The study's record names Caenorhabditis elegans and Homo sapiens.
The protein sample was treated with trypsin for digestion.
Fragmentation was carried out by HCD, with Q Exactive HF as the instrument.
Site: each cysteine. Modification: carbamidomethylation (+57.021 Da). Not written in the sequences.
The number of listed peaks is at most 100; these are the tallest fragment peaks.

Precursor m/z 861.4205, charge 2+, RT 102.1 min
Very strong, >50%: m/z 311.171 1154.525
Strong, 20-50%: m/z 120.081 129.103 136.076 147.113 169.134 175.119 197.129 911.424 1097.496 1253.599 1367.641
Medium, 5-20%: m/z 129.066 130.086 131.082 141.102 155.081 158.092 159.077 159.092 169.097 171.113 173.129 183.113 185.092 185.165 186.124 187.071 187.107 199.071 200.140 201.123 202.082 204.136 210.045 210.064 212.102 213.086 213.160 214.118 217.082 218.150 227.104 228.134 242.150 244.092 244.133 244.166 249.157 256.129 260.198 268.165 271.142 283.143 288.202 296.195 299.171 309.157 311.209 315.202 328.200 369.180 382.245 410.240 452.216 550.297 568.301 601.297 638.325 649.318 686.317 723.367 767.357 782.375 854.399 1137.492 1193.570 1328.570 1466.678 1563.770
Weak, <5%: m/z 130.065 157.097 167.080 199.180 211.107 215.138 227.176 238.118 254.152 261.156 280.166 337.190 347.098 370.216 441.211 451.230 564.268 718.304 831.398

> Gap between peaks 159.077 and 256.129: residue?
For a gap of 97.052, the match is proline (P), with residue mass 97.053.

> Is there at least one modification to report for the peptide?
No, none to report.

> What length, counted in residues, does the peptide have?
Peptide length = 16 residues.

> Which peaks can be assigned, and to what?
[(120.081, "immonium F"), (131.082, "a2"), (158.092, "y1-NH3"), (159.077, "b2"), (159.092, "immonium W"), (175.119, "y1"), (228.134, "a3"), (238.118, "b3-H2O"), (256.129, "b3"), (268.165, "APV internal"), (271.142, "NVG internal"), (311.171, "PVN internal"), (337.190, "b4-H2O"), (410.240, "PVNV internal"), (451.230, "b5-H2O"), (452.216, "b5-NH3"), (550.297, "b6-H2O"), (568.301, "b6"), (638.325, "y5"), (767.357, "y6"), (782.375, "y14++"), (854.399, "y7"), (911.424, "y8"), (1097.496, "y9"), (1137.492, "y10-NH3"), (1154.525, "y10"), (1253.599, "y11"), (1367.641, "y12"), (1466.678, "y13"), (1563.770, "y14")]

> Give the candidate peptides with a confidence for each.
SAPVNVGWGSESTQFR (prob. 0.99)